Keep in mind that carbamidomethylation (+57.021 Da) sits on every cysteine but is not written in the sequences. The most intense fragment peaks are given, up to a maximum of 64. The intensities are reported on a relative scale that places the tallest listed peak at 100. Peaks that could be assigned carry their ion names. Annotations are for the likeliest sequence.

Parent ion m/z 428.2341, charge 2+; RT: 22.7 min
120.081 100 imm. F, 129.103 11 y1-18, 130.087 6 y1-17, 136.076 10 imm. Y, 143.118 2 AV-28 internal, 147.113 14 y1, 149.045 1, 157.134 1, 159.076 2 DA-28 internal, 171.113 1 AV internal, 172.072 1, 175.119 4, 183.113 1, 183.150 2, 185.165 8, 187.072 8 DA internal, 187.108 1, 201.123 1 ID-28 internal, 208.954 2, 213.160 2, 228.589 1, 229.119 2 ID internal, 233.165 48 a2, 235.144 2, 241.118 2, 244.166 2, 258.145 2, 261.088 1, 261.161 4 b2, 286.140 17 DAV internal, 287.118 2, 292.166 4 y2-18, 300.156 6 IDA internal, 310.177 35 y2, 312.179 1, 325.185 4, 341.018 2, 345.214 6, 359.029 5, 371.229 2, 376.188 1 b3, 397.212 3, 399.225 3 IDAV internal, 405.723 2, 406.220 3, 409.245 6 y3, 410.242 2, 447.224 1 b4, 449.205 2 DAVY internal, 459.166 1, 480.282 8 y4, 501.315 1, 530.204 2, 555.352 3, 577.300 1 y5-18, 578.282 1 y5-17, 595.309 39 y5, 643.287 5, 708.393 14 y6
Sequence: FIDAVYK (prob. 99%)
Explained intensity: 82%
Cleavages seen: 6 of 6
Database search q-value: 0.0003
From protein: Centrosomal protein of 44 kDa (CEP44, Q9C0F1)
Residues: 73-79
Protein's organism: Homo sapiens
Observed mass: 854.454 Da
Residues whose order the peaks leave open: none

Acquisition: Sampled organism(s): Homo sapiens. The study characterises the protein content of stress granules in a neural human cell model carrying wild-type FUS or the ALS-linked FUS P525L mutant. Stress granules induced by arsenite were immunoprecipitated through GFP-tagged G3BP1, with beads-only controls, in triplicate. The sample: material: stress granule immunoprecipitate; genotype: FUS wild type; treatment: anti-GFP pull-down (GFP-G3BP1); stress: sodium arsenite 0.5 mM. Peptides were generated by digestion with trypsin. Acquisition: HCD on Orbitrap Exploris 480.